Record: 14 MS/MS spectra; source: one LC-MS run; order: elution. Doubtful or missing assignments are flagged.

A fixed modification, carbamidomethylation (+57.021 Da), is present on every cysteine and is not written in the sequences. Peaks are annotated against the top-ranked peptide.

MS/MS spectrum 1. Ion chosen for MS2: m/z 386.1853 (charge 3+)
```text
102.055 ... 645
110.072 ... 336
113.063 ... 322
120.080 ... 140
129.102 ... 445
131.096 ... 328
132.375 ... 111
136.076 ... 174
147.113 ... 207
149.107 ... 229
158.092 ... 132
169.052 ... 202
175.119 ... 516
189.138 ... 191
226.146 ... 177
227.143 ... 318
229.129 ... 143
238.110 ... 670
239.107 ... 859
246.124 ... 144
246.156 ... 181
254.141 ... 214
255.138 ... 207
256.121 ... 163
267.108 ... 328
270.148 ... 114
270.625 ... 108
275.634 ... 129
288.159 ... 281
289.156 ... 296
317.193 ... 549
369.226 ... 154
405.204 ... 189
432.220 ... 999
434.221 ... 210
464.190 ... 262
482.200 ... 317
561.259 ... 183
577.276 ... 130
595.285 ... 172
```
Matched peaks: 175.119 (y1 +R); 246.156 (y2 +A); 317.193 (y3 +A); 432.220 (y4 +D); 561.259 (y5 +E); 267.108 (b2 +EH); 482.200 (b4 +TN); 595.285 (b5 +L); 158.092 (y1-NH3); 229.129 (y2-NH3); 464.190 (b4-H2O); 577.276 (b5-H2O); 102.055 (a1); 110.072 (immonium H)
Leading candidate: EHTNLEDAAR as its M+1 isotope 99%

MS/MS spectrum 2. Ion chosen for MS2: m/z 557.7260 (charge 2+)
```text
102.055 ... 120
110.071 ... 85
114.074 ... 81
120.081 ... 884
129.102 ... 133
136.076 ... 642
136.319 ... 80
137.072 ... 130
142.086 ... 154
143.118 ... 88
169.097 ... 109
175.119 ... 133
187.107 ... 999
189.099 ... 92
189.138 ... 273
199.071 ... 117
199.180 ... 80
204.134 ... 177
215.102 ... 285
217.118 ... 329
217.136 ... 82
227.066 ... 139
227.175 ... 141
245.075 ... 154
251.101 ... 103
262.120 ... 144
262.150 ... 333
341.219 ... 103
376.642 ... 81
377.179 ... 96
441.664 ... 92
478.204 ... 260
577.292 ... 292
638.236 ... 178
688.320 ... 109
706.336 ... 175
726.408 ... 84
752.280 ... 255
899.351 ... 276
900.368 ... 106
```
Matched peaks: 204.134 (y2 +GK); 478.204 (y5 +GGC); 638.236 (y6 +C); 752.280 (y7 +N); 376.642 (y7++); 899.351 (y8 +F); 215.102 (b2 +DV); 129.102 (y1-H2O); 441.664 (y8-NH3++); 187.107 (a2); 262.120 (int FN); 120.081 (immonium F)
Leading candidate: DVFNCGGCGK as its M+1 isotope 99%

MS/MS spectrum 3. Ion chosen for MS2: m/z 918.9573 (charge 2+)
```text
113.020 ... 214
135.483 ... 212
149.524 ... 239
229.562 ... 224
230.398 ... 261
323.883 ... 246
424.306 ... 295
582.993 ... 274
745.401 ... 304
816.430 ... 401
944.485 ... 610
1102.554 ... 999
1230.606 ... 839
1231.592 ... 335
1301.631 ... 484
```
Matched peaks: 745.401 (y8); 816.430 (y9 +A); 944.485 (y11 +GA); 1102.554 (y13 +GT); 1230.606 (y15 +GA); 1301.631 (y16 +A)
Leading candidate: VGYGGTAGAGTGAAGGGTAVQR as its M+1 isotope 90%

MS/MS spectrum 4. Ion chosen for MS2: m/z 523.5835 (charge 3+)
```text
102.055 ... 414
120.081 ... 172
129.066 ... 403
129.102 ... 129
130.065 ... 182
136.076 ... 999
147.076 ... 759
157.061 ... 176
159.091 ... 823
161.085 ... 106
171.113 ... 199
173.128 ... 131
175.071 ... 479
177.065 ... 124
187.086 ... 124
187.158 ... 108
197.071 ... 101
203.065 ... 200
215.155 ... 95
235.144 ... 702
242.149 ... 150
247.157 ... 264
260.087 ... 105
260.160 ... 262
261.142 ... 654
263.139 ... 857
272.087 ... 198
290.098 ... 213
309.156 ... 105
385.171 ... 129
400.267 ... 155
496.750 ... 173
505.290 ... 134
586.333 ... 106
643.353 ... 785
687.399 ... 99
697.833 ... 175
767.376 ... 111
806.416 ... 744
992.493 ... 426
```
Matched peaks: 400.267 (y3 +RPK); 586.333 (y5 +AD); 643.353 (y6 +G); 806.416 (y7 +Y); 992.493 (y8 +W); 496.750 (y8++); 697.833 (y12++); 175.071 (b2 +SS); 129.102 (y1-H2O); 157.061 (b2-H2O); 147.076 (a2); 129.066 (int GA); 203.065 (int SD); 272.087 (int SSD-H2O); 290.098 (int SSD); 136.076 (immonium Y); 159.091 (immonium W)
Leading candidate: SSSDSIWYGADRPK 90%

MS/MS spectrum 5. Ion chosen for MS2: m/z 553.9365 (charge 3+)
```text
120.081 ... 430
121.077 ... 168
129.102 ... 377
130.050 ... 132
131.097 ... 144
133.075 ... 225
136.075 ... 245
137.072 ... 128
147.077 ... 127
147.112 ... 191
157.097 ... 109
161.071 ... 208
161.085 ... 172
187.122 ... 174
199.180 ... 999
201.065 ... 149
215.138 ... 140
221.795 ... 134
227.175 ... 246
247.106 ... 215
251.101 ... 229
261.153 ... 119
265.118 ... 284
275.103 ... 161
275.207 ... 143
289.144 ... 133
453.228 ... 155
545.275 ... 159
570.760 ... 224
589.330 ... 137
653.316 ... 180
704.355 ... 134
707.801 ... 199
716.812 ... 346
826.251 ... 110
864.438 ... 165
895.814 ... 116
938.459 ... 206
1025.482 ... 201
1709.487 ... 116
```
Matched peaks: 147.112 (y1 +K); 275.207 (y2 +K); 589.330 (y5 +DAQ); 704.355 (y6 +D); 938.459 (y8 +SF); 1025.482 (y9 +S); 570.760 (y10++ +D); 716.812 (y12++ +EY); 227.175 (b2 +LI); 129.102 (y1-H2O); 707.801 (y12-H2O++); 199.180 (a2); 120.081 (immonium F); 136.075 (immonium Y)
Leading candidate: LIEYDSSFDDAQKK as its M+1 isotope 99%

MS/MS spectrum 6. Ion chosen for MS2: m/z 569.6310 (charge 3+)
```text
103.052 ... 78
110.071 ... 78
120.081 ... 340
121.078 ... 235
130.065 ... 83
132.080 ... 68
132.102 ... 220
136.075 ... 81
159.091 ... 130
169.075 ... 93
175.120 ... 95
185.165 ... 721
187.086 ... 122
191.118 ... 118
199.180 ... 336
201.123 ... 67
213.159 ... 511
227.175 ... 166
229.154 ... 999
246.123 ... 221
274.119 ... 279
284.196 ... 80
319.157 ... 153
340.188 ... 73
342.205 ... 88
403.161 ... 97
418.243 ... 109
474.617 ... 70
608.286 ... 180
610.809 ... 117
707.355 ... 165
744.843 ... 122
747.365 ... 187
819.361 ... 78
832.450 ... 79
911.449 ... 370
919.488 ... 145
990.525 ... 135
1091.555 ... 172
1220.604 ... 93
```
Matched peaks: 175.120 (y1 +R); 418.243 (y3 +KD); 832.450 (y7); 919.488 (y8 +S); 990.525 (y9 +A); 1091.555 (y10 +T); 1220.604 (y11 +E); 610.809 (y11++); 747.365 (y13++ +SW); 213.159 (b2 +VL); 185.165 (a2); 403.161 (int SWE); 159.091 (immonium W)
Leading candidate: VLSWETASTAEIKDR as its M+1 isotope 99%

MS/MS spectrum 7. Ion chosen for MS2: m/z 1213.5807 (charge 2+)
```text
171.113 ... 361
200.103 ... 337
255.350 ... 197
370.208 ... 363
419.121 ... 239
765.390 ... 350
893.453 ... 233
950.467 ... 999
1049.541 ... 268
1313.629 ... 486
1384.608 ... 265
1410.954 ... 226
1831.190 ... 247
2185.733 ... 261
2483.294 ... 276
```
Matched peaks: 765.390 (y8); 893.453 (y9 +Q); 950.467 (y10 +G); 1049.541 (y11 +V); 171.113 (b2 +VA); 370.208 (b4 +AQ); 200.103 (int AQ)
Leading candidate: VAAQVDDGPCVTYVGQGGAGNYVK as its M+1 isotope 90%

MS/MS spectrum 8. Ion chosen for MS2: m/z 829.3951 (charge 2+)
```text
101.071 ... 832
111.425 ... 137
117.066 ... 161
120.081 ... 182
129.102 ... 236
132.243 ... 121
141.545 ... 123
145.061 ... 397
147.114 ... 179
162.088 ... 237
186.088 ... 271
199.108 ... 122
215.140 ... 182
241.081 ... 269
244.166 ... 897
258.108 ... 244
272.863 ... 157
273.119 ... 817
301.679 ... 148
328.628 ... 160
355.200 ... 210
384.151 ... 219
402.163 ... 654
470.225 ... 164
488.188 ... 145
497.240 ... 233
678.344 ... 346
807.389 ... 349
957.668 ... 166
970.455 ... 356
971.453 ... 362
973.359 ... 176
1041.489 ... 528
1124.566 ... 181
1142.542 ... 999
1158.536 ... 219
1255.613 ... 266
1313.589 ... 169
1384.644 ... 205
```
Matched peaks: 147.114 (y1 +K); 244.166 (y2 +P); 678.344 (y6); 807.389 (y7 +E); 970.455 (y8 +Y); 1041.489 (y9 +A); 1142.542 (y10 +T); 1255.613 (y11 +L); 1384.644 (y12 +E); 145.061 (b2 +SG); 273.119 (b3 +Q); 402.163 (b4 +E); 129.102 (y1-H2O); 355.200 (y3-H2O); 384.151 (b4-H2O); 497.240 (b5-H2O); 117.066 (a2); 186.088 (int GQ); 215.140 (int LT); 258.108 (int QE); 101.071 (immonium Q); 120.081 (immonium F); 971.453 (y8 isotope)
Leading candidate: SGQELTAYESFAEPK as its M+1 isotope 99%

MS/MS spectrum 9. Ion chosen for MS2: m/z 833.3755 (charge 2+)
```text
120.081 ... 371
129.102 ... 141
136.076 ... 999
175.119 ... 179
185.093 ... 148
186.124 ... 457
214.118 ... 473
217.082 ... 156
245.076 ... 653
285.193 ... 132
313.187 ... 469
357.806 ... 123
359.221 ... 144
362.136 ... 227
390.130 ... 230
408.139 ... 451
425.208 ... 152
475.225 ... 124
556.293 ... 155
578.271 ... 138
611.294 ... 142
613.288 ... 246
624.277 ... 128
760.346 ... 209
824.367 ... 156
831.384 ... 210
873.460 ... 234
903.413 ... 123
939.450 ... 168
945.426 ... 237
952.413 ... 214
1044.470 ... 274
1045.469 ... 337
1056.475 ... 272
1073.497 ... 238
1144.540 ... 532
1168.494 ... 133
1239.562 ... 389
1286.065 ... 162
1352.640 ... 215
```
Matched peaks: 425.208 (y3 +YDK); 613.288 (y5 +ST); 760.346 (y6 +F); 831.384 (y7 +A); 945.426 (y8 +N); 1073.497 (y9 +Q); 1144.540 (y10 +A); 245.076 (b2 +ED); 408.139 (b3 +Y); 129.102 (y1-H2O); 1056.475 (y9-NH3); 390.130 (b3-H2O); 217.082 (a2); 824.367 (precursor-NH3++); 313.187 (int LAQ); 120.081 (immonium F); 136.076 (immonium Y)
Leading candidate: EDYLAQNAFSTYDK as its M+1 isotope 99%

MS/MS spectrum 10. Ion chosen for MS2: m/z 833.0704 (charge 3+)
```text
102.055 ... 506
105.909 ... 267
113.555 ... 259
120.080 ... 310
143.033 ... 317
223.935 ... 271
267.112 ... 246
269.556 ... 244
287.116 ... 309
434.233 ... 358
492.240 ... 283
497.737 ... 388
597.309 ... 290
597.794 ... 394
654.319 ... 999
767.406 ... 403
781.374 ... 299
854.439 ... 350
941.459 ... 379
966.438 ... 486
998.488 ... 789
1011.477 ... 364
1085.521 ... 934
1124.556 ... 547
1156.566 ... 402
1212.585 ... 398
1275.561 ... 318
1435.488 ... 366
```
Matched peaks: 434.233 (y4); 597.309 (y5 +Y); 654.319 (y6 +G); 767.406 (y7 +L); 854.439 (y8 +S); 941.459 (y9 +S); 998.488 (y10 +G); 1085.521 (y11 +S); 1156.566 (y12 +A); 781.374 (b7); 1011.477 (b9 +TE); 1124.556 (b10 +L); 497.737 (b9-NH3++); 597.794 (b11-NH3++); 102.055 (immonium E)
Leading candidate: SNHLSELTELSEASGSSLGYGTTR as its M+1 isotope 99%

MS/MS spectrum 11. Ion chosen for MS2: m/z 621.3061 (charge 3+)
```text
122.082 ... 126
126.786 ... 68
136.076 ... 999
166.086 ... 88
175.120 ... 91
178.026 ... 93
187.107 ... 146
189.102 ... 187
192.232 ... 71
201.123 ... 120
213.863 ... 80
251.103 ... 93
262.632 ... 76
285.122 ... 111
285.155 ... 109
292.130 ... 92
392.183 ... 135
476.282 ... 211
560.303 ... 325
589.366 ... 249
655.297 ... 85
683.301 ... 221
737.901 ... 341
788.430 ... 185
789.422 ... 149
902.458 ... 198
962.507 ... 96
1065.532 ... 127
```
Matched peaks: 560.303 (y5); 788.430 (y7 +DL); 902.458 (y8 +N); 1065.532 (y9 +Y); 392.183 (b3 +IYD); 683.301 (b5 +YQ); 285.155 (int LGN); 292.130 (int YQ); 136.076 (immonium Y)
Leading candidate: IYDYQIYNDLGNIEK as its M+1 isotope 90%

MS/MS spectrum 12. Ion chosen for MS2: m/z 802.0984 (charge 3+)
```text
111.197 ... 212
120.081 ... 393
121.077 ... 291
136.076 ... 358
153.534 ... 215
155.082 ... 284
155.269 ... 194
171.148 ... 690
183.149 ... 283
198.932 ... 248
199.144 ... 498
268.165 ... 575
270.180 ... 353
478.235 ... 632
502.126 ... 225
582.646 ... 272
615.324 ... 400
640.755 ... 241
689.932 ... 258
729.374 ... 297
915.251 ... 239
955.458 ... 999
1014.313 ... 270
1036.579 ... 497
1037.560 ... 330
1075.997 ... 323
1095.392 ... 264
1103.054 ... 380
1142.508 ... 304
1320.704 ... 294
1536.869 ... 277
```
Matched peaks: 615.324 (y5); 729.374 (y6 +N); 955.458 (y8 +PE); 478.235 (y8++); 1103.054 (y20++); 199.144 (b2 +VV); 270.180 (b3 +A); 1036.579 (b10); 171.148 (a2)
Leading candidate: VVAIGRPVEDLLADPENPNWAK as its M+1 isotope 90%

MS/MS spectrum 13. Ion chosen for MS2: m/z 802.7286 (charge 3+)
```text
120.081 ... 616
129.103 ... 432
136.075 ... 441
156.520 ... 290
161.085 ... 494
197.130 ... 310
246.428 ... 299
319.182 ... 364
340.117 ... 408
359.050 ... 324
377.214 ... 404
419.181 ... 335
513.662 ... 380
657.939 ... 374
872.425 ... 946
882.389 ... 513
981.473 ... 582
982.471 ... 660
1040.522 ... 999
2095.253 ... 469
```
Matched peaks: 377.214 (y3 +TTR); 882.389 (y7); 981.473 (y8 +V); 872.425 (b8); 1040.522 (b10 +PA); 197.130 (int PV); 120.081 (immonium F); 982.471 (y8 isotope)
Leading candidate: ADEGRFPVPAPSSLVQDFDTTR as its M+1 isotope 60%

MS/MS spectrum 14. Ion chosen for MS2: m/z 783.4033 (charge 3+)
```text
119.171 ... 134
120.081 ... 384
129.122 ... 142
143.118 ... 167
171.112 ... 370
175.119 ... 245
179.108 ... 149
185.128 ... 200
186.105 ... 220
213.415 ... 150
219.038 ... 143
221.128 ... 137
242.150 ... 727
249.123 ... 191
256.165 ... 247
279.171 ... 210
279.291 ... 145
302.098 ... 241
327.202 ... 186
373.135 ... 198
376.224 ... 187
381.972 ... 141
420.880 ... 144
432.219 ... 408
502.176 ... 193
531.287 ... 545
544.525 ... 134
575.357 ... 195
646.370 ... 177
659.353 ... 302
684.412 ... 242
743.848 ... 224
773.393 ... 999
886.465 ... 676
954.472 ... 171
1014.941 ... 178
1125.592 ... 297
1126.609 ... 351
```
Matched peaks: 175.119 (y1 +R); 432.219 (y3 +QE); 531.287 (y4 +V); 659.353 (y5 +Q); 773.393 (y6 +N); 886.465 (y7 +L); 743.848 (y13++); 171.112 (b2 +GL); 242.150 (b3 +A); 684.412 (b7-H2O); 143.118 (a2); 185.128 (int LA); 221.128 (int TF-CO); 249.123 (int TF); 327.202 (int VLN); 502.176 (int PSDSD); 120.081 (immonium F)
Leading candidate: GLAITFVASPSDSDVLNQVQER as its M+2 isotope 90%

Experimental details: The specimen is from Physcomitrium patens. The digesting enzyme was trypsin. Note that the data were acquired on Q Exactive with HCD fragmentation.